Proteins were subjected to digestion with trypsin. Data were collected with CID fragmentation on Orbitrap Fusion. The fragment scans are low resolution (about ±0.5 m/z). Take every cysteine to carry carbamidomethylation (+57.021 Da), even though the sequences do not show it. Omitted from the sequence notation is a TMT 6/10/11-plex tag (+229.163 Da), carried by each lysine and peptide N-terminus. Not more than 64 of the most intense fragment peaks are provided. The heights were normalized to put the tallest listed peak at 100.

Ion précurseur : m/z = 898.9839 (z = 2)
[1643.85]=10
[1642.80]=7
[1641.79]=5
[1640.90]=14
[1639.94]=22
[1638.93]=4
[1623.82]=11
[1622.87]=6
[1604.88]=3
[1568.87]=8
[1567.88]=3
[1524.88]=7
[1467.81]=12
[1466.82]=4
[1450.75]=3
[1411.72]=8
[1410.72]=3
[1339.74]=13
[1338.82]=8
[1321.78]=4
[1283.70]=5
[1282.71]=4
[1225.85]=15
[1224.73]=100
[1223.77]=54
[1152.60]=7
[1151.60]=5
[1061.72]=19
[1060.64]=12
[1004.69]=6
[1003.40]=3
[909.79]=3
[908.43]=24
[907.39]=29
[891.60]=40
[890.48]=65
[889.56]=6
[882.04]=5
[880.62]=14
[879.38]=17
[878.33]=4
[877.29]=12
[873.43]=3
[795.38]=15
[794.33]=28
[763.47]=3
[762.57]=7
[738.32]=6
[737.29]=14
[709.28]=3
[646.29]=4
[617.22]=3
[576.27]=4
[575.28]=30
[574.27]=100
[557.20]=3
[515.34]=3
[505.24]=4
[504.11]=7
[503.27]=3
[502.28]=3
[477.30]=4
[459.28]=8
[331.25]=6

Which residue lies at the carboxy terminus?
R (arginine).

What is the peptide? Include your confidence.
TQDYGLPFMQLVR
How sure: 99%
Other contenders: none

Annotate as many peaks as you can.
{"b1": 331.25, "b2": 459.28, "y8 2+": 502.28, "y4": 515.34, "b3-NH3": 557.20, "b3": 574.27, "b3 isotope": 575.28, "y5": 646.29, "a4": 709.28, "b4": 737.29, "b4 isotope": 738.32, "b5": 794.33, "b5 isotope": 795.38, "y7-NH3": 873.43, "a6": 879.38, "b6-H2O": 889.56, "y7": 890.48, "y7 isotope": 891.60, "b6": 907.39, "b7": 1004.69, "y9": 1060.64, "b8": 1151.60, "y10": 1223.77, "b9": 1282.71, "y11-NH3": 1321.78, "y11": 1338.82, "b10": 1410.72, "y12": 1466.82, "b12-H2O": 1604.88, "b12": 1622.87}

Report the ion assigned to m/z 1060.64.
The ion y9 accounts for m/z 1060.64: the last 9 residues (GLPFMQLVR), charge 1+.

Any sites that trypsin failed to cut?
None.

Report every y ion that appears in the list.
y4, y5, y7, y8, y9, y10, y11 and y12.